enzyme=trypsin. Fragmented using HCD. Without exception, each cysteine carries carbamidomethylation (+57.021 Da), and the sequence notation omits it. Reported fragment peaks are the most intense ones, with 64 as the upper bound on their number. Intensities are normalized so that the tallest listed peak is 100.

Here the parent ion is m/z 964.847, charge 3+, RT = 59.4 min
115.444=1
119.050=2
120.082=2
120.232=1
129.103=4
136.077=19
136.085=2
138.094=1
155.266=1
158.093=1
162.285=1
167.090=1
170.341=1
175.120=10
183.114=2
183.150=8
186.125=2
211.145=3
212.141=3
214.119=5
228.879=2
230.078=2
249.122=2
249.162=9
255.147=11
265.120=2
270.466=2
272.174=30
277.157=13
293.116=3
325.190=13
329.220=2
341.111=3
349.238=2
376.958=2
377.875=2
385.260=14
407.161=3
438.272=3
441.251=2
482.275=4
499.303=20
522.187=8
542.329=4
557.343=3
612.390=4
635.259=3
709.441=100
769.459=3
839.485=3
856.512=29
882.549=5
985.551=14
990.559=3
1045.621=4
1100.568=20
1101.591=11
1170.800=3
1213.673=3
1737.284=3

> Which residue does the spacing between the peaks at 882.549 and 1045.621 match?
Delta = 163.072; match: tyrosine (Y) (residue mass 163.063).

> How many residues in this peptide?
A total of 24 residues.

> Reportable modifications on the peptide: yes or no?
The answer is no.

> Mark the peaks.
120.082  immonium F
136.077  immonium Y
158.093  y1-NH3
175.120  y1
183.150  internal PI-CO
186.125  internal VN-CO
211.145  internal PI
212.141  b2-H2O
214.119  internal VN
230.078  internal ND
249.162  internal IY-CO
255.147  y2-NH3
265.120  internal YE-CO
272.174  y2
277.157  internal IY
293.116  internal YE
325.190  internal PIN
329.220  b3
385.260  y3
407.161  internal YEN
438.272  internal PINL
441.251  internal VNVQ
482.275  y4-NH3
499.303  y4
522.187  internal YEND
542.329  b5
612.390  y5
709.441  y6
769.459  b7
839.485  y7-NH3
856.512  y7
882.549  b8
985.551  y8
1045.621  b9
1100.568  y9
1213.673  y10

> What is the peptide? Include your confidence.
1. TKVNVQVIYLYENDLDEFPINLPR, 99%

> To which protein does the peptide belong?
Leucine-rich repeat transmembrane protein FLRT1 (FLRT1, Q9NZU1), residues 104 to 127.

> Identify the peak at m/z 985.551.
m/z 985.551 = y8; the last 8 residues (EFPINLPR), charge 1+.